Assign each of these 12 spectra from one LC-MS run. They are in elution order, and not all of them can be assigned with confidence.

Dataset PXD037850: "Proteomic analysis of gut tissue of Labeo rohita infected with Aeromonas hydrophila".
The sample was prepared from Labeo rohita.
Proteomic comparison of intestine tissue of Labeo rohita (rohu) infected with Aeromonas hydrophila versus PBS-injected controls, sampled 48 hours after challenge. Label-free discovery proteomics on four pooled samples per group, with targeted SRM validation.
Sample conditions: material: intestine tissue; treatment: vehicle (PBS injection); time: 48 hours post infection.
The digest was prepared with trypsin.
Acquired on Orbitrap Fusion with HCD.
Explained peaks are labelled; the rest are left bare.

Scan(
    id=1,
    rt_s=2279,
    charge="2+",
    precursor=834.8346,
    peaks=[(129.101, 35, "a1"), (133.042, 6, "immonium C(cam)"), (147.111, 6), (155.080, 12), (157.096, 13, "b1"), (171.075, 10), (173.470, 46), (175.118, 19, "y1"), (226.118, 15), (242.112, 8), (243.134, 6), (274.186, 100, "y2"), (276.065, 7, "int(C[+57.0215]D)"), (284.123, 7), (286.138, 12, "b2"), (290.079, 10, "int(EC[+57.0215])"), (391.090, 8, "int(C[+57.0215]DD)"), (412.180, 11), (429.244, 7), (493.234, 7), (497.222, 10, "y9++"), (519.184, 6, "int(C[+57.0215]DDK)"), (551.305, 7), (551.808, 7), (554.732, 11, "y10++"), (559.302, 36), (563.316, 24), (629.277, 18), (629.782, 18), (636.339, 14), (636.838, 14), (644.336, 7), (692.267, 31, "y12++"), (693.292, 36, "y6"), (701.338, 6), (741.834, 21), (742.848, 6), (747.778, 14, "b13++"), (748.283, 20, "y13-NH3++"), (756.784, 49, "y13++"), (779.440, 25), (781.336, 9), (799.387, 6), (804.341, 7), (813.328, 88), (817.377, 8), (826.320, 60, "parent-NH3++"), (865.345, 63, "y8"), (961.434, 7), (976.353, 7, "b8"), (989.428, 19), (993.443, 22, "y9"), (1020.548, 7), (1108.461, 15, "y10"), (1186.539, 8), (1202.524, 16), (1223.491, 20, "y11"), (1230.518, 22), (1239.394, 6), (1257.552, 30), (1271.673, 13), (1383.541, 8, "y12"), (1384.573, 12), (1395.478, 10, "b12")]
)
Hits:
#1 [+43.0058]-IEC[+57.0215]DDKGDGSC[+57.0215]DVR [80%]

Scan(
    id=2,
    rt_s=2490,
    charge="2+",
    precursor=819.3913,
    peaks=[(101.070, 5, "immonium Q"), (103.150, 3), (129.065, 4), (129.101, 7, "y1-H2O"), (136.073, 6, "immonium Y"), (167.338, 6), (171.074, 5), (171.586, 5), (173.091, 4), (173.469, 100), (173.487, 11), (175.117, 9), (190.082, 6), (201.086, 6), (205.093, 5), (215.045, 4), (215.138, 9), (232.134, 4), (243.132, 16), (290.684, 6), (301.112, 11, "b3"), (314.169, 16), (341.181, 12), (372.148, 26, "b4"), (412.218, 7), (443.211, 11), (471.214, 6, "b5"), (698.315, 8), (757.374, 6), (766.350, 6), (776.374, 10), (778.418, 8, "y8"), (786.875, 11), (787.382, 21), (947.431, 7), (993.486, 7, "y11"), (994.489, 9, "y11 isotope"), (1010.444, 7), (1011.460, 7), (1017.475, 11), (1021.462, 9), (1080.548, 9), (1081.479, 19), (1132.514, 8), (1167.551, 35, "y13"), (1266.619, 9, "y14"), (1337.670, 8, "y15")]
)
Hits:
#1 N[+0.9840]GQAVSSGSAGGSGPYIK [85%]

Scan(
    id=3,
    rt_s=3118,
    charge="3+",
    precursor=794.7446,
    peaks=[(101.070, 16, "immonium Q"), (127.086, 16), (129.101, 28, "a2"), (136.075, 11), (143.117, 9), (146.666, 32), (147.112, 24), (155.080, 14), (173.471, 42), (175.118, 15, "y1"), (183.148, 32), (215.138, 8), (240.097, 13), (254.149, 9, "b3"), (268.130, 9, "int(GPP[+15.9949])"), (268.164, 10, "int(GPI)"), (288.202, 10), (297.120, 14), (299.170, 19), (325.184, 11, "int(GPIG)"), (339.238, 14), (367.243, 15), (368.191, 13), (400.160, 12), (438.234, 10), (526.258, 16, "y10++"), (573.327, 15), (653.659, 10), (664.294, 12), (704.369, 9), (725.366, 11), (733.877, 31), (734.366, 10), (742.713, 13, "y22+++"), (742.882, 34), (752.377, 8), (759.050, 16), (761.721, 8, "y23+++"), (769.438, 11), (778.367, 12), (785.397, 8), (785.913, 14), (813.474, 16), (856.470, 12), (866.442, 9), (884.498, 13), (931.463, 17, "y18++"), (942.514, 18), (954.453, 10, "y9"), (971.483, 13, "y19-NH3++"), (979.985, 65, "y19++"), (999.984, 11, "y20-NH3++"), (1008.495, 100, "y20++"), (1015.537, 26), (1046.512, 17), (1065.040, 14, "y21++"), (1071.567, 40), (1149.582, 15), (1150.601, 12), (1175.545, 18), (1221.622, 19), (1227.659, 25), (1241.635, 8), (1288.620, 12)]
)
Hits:
#1 VGPIGPP[+15.9949]GLRGEQGPPGEDANVPR [35%]

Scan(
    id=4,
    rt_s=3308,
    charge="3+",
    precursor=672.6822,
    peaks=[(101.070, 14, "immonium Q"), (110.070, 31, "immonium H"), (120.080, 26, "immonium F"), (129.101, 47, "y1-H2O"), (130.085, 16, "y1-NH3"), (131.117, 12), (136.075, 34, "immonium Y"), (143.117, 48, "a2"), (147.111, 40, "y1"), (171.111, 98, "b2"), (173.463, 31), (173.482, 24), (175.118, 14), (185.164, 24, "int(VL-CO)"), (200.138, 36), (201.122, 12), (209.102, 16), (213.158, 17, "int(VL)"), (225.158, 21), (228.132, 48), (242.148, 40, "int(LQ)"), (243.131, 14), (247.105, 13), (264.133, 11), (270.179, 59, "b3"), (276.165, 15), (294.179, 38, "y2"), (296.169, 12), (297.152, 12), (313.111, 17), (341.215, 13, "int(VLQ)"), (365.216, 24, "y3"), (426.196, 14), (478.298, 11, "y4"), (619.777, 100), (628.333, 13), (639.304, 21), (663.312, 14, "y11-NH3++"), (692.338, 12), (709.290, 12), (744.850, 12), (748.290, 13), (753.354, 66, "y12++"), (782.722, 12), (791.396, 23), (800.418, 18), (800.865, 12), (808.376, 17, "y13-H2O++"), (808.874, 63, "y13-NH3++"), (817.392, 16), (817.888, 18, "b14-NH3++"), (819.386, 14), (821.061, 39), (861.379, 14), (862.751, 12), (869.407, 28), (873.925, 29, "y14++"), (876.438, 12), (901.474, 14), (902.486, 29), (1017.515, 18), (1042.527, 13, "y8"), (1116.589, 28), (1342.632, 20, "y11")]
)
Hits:
#1 VAVLQYGNENQH[+57.0215]QLAFK [70%]

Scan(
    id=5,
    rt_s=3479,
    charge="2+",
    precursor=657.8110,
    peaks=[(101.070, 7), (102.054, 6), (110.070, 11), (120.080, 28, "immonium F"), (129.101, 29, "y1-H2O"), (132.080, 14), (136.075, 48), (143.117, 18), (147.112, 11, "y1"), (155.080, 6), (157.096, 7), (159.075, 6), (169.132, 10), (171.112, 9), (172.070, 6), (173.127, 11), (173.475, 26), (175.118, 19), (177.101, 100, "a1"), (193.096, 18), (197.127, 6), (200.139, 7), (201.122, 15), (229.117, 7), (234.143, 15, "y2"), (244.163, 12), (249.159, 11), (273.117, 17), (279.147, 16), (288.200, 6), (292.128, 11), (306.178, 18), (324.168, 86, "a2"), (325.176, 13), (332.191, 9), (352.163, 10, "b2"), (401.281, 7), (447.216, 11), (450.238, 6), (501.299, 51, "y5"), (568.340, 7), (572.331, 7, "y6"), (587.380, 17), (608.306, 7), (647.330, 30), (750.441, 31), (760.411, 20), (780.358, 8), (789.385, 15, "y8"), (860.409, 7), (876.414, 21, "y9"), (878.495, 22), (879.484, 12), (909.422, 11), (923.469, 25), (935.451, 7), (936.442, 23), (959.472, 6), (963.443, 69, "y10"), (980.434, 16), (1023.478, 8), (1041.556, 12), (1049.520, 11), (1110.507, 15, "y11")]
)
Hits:
#1 [+57.0215]-FFSSGC[+57.0215]APGISK [85%]

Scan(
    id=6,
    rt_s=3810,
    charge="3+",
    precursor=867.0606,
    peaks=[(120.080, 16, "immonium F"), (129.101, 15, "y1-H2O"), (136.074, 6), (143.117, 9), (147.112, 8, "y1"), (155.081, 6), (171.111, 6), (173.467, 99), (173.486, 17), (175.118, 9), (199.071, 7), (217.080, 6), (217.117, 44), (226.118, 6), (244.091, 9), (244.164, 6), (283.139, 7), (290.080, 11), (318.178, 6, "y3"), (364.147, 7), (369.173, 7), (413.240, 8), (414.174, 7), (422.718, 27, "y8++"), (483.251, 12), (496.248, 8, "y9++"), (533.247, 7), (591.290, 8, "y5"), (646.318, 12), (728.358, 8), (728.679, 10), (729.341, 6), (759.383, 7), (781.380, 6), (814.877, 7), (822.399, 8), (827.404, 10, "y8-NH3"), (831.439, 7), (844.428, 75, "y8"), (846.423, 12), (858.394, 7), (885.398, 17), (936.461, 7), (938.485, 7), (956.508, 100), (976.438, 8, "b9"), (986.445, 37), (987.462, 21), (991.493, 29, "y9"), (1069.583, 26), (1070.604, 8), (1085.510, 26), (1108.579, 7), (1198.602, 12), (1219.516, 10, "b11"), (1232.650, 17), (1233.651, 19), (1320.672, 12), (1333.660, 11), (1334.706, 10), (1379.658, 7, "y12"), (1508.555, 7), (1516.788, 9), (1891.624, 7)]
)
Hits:
#1 SKGTVC[+57.0215]EDVNEC[+57.0215]EVFPGVC[+57.0215]INGK at M+1 [90%]

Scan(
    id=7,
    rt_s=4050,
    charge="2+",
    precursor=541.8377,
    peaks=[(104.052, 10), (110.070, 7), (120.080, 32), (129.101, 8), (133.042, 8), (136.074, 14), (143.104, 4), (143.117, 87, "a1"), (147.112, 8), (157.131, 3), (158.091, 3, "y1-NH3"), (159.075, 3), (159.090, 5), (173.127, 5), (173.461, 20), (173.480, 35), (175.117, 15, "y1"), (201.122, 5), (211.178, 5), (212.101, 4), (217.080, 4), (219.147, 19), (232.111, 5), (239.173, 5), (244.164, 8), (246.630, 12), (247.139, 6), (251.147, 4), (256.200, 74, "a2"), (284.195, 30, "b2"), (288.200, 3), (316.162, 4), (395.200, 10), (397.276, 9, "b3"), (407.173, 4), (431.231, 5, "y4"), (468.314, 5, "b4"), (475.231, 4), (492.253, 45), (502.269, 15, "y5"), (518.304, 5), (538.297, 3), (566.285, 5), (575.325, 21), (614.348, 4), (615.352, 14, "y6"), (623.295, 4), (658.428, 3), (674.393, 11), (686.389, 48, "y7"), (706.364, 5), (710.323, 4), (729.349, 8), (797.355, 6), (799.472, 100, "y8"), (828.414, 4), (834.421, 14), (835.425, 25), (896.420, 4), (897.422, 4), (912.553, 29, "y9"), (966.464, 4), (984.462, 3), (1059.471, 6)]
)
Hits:
#1 [+57.0215]-ILIALAQGAR [85%]

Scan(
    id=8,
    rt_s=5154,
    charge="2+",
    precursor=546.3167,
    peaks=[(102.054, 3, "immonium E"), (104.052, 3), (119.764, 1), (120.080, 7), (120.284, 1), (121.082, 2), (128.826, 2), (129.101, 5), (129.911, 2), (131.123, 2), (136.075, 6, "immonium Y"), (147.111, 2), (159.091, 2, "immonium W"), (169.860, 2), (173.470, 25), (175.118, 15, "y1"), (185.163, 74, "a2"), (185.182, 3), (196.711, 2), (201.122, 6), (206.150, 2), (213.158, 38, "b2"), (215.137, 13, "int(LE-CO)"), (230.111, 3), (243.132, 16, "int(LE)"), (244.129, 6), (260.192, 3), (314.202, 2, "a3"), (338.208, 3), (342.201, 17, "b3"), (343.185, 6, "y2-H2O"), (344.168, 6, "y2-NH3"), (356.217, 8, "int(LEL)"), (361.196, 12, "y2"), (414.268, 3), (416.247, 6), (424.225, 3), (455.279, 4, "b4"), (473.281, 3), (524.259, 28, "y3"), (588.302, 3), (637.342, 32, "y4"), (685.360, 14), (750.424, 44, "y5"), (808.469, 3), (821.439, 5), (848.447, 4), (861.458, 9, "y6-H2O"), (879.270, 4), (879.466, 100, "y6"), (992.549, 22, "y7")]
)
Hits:
#1 VLELLYWR [99%]

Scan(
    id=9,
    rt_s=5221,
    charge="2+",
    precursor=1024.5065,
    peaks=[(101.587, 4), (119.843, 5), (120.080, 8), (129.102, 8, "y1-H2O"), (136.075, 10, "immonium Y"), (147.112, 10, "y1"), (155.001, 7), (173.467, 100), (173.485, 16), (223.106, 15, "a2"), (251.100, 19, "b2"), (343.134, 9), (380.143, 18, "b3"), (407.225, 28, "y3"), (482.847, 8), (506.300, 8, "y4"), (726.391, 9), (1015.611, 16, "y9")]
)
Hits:
#1 SYELC[+57.0215]DTYPTVLVVPYK at M+1 [90%]

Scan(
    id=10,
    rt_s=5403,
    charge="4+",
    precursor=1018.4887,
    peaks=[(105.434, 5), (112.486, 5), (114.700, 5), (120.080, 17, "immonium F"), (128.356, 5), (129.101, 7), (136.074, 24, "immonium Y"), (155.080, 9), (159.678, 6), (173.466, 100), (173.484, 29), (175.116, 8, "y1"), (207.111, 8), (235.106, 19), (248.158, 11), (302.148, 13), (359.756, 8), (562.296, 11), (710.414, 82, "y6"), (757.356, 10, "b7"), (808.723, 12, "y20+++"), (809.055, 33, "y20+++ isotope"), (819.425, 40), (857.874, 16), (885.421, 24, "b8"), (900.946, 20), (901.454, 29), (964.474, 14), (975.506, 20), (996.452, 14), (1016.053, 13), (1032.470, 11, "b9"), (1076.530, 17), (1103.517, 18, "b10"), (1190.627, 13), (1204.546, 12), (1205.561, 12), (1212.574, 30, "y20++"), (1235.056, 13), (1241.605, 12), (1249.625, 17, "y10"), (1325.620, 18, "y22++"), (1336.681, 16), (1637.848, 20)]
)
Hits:
#1 KEIEDAAQFATTDPEPPLDDLC[+57.0215]NHIFYNDPPLEVR at M+1 [60%]

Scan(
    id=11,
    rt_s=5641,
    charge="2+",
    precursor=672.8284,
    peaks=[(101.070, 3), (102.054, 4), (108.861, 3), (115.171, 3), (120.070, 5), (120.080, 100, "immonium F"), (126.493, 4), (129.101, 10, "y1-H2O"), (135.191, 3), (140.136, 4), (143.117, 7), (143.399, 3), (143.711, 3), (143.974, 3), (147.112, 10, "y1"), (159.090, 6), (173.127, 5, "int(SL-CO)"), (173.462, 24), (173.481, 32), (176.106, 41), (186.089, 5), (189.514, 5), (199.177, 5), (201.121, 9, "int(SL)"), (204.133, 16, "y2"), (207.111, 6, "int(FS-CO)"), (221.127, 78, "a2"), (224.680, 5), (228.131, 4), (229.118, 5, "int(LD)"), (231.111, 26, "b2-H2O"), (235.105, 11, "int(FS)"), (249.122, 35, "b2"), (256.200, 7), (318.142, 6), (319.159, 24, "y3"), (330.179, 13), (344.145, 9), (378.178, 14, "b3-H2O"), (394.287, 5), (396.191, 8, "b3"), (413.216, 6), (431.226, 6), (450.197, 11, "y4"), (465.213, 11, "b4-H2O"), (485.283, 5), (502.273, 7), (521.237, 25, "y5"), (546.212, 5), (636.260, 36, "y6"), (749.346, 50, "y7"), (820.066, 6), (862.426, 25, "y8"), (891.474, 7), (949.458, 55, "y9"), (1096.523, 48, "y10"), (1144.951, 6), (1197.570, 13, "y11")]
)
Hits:
#1 FTFSLLDAMN[+0.9840]GK [99%]

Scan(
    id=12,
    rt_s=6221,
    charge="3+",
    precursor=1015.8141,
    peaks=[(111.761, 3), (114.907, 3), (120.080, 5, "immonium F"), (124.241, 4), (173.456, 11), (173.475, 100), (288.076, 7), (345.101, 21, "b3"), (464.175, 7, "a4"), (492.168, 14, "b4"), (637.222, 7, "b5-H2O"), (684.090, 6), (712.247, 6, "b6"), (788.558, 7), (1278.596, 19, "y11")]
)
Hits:
#1 [+43.0058]-DEGFYGFLLPESQIQPTC[+57.0215]EETMLAVK [40%]